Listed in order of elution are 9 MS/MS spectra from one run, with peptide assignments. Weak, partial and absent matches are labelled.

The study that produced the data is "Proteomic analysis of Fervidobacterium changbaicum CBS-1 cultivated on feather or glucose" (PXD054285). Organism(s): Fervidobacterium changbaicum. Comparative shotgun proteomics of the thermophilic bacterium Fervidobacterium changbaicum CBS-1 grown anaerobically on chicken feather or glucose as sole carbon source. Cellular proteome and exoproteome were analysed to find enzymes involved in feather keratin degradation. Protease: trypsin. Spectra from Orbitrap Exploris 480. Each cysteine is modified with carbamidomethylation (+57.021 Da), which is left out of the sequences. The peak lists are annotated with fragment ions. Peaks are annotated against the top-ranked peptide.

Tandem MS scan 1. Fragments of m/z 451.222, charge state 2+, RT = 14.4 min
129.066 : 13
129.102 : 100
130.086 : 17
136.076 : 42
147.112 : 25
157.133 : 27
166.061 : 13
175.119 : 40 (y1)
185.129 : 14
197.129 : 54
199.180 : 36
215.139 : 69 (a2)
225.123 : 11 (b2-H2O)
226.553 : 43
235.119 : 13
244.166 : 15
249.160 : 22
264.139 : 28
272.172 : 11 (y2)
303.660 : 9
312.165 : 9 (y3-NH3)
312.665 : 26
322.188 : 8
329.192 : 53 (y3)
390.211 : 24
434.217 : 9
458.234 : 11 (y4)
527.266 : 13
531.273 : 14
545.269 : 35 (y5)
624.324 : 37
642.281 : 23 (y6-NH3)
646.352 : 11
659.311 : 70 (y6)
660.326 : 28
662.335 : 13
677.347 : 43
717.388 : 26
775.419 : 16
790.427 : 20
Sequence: EINSEGPR
Conf.: confident
Share of listed intensity explained: 30%; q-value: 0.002

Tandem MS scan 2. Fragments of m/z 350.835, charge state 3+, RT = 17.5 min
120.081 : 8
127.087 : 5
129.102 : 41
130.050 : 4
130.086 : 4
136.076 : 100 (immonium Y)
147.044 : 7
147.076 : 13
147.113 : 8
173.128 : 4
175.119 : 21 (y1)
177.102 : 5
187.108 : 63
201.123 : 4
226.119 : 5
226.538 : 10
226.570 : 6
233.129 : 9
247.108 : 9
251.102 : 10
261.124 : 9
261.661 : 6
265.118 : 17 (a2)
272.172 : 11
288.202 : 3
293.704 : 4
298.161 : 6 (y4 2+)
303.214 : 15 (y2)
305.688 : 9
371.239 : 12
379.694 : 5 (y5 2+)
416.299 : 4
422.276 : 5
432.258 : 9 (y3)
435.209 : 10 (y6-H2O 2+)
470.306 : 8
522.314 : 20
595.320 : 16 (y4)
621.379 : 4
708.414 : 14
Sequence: YEYYEKR
Conf.: confident
Share of listed intensity explained: 38%; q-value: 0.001

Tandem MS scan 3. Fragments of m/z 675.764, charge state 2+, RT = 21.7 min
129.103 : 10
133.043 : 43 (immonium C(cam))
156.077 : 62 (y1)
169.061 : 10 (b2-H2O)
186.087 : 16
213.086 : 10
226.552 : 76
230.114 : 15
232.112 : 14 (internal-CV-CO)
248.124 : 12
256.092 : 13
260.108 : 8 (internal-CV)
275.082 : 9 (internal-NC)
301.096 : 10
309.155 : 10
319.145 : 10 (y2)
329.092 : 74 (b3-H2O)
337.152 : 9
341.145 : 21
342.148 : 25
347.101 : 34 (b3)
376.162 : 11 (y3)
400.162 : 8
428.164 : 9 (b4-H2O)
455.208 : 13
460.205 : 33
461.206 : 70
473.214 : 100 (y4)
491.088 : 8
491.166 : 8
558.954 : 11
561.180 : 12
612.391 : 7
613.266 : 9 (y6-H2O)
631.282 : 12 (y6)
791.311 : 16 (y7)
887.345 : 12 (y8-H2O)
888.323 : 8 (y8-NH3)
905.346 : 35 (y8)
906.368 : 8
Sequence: EGCVNCGTPGYH
Conf.: confident
Share of listed intensity explained: 54%; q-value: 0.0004

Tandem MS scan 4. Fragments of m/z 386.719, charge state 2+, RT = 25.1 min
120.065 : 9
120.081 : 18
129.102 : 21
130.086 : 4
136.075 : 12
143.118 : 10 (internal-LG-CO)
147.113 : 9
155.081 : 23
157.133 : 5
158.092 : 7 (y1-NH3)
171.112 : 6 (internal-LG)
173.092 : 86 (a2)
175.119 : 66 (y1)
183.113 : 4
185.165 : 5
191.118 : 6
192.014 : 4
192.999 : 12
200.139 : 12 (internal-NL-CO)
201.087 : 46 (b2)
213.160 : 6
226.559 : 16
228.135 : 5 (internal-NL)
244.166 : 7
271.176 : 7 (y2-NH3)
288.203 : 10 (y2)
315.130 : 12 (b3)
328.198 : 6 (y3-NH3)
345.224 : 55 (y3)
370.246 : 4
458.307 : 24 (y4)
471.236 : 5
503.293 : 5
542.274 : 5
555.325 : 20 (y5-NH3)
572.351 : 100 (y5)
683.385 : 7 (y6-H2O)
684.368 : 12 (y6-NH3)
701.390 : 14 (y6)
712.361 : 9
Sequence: AENLGIR
Conf.: confident
Share of listed intensity explained: 73%; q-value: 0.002

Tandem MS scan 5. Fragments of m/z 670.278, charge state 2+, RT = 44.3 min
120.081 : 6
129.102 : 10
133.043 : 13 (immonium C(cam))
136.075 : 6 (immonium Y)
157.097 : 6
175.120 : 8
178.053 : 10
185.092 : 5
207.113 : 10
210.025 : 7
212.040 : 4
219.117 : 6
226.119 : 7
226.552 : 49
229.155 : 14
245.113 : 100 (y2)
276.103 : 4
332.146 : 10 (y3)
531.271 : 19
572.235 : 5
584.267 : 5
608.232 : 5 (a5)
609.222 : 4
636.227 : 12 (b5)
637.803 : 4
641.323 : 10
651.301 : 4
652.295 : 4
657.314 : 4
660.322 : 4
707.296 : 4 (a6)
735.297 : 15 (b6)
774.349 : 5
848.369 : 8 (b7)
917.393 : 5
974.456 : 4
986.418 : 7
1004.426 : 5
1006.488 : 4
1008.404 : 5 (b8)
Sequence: MGM[Oxidation]HYVICSPE
Conf.: possible
Lower-ranked matches: M[Oxidation]GMHYVICSPE (possible)

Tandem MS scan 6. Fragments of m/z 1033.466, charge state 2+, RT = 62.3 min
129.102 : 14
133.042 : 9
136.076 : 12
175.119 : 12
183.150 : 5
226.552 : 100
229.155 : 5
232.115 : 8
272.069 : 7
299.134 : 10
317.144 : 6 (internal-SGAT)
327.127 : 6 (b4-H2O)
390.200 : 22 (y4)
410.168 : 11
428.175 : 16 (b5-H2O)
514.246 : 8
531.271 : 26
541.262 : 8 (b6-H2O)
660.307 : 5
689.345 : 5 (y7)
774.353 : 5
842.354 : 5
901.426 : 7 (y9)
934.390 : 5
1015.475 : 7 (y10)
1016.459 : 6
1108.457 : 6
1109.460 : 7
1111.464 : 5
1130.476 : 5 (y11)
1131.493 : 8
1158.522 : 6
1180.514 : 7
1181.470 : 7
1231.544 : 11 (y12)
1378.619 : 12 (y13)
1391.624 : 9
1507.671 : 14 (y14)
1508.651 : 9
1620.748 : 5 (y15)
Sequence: ESGATIEFTDNPDEAVKGAD
Conf.: probable
Share of listed intensity explained: 28%; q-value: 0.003

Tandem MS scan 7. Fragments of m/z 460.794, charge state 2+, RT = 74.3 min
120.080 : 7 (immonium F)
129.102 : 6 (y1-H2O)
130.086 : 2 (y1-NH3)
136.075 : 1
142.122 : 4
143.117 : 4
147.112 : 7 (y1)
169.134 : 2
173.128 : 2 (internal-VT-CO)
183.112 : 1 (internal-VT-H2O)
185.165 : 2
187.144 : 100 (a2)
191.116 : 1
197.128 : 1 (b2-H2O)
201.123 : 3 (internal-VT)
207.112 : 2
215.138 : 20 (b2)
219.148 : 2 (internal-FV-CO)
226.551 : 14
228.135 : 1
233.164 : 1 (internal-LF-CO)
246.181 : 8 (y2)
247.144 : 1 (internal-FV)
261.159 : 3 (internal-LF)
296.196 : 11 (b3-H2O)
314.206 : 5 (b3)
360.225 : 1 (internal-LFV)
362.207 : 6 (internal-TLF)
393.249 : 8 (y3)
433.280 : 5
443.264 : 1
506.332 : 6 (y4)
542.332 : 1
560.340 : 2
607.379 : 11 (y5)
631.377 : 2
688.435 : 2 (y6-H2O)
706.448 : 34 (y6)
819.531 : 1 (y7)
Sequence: TIVTLFVK
Conf.: confident
Share of listed intensity explained: 85%; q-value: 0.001

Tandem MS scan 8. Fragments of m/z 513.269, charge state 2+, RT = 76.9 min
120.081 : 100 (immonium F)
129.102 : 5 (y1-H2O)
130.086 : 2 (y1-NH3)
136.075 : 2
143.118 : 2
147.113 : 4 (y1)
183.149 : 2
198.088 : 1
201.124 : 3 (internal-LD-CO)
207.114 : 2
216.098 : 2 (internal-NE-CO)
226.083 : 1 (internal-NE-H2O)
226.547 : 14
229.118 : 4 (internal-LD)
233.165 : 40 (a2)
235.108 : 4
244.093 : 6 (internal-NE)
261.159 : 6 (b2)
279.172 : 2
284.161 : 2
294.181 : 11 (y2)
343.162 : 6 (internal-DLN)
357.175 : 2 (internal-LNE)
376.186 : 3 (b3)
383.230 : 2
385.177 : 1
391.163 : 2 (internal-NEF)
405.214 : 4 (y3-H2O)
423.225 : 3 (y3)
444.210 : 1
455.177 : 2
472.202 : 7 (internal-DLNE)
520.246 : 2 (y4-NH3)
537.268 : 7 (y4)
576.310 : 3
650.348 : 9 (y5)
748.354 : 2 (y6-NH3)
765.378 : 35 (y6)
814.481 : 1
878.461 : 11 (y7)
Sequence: FLDLNEFK
Conf.: confident
Share of listed intensity explained: 87%; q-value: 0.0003

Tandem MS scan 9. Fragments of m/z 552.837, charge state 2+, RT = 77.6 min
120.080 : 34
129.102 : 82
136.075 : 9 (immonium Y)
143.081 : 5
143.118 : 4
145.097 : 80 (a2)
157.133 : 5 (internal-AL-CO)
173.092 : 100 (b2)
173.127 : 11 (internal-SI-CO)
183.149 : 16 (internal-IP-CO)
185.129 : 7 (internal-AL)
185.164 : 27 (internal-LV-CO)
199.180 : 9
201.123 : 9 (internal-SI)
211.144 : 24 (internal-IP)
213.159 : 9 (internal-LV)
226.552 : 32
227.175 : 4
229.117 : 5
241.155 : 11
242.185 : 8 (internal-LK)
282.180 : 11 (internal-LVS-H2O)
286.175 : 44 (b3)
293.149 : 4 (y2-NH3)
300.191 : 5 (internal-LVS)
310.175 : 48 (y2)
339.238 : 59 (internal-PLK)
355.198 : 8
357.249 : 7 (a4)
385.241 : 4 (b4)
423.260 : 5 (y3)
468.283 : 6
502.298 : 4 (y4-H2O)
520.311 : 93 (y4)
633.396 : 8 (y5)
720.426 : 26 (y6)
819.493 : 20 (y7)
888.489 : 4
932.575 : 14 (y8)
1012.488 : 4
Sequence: TALVSIPLKY
Conf.: confident
Share of listed intensity explained: 76%; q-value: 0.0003